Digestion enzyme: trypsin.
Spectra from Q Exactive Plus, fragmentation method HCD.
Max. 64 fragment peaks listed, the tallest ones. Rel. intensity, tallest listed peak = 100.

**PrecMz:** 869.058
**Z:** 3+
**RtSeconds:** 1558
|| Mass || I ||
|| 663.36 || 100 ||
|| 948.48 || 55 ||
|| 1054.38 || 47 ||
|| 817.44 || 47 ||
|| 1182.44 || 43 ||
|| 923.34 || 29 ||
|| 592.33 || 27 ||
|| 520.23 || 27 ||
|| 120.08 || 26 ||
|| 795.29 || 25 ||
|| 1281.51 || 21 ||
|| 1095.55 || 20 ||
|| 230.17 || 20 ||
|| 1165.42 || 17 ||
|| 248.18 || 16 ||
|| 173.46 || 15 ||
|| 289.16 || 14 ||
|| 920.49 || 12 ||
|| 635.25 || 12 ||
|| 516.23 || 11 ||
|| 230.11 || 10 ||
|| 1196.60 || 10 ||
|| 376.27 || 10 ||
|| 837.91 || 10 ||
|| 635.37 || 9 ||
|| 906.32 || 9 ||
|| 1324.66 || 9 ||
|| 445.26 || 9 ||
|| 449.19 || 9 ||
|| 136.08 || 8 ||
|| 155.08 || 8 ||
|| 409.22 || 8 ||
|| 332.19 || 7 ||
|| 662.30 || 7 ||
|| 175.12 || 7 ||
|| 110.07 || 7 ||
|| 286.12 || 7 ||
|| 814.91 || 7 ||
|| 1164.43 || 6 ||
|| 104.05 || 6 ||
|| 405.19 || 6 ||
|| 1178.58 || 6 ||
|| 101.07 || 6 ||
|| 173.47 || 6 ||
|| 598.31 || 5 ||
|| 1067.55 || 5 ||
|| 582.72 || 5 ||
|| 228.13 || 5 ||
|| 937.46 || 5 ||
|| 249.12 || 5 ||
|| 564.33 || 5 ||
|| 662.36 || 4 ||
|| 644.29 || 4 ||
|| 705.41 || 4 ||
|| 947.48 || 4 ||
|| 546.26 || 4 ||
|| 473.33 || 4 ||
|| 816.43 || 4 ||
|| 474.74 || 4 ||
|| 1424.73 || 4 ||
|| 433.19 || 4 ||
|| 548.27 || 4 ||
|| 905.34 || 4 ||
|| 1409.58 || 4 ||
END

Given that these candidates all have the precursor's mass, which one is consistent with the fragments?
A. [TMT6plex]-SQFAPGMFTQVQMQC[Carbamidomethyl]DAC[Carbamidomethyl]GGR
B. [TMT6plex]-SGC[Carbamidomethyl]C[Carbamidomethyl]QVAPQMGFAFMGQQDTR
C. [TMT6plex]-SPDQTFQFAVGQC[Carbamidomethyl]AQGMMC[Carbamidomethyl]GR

Candidate A: [TMT6plex]-SQFAPGMFTQVQMQC[Carbamidomethyl]DAC[Carbamidomethyl]GGR. The b and y ion matches total 19 for A, 1 for B and 1 for C.

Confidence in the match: 0.99
Labelled peaks: 663.36 [b4], 948.48 [b7], 1054.38 [y9], 817.44 [b6], 1182.44 [y10], 923.34 [y8], 592.33 [b3], 520.23 [y5], 120.08 [immonium F], 795.29 [y7], 1281.51 [y11], 1095.55 [b8], 230.17 [whole tag], 1165.42 [y10-NH3], 289.16 [y3], 920.49 [a7], 635.25 [y6], 230.11 [TQ internal], 1196.60 [b9], 635.37 [a4], 906.32 [y8-NH3], 1324.66 [b10], 445.26 [b2], 449.19 [y4], 155.08 [PG internal], 662.30 [PGMFTQ internal], 175.12 [y1], 286.12 [PGM internal], 1164.43 [y10-H2O], 104.05 [immonium M], 1178.58 [b9-H2O], 101.07 [immonium Q], 1067.55 [a8], 582.72 [y10-H2O++], 228.13 [QV internal], 249.12 [FT internal], 564.33 [a3], 433.19 [PGMF internal], 905.34 [y8-H2O], 1409.58 [y12]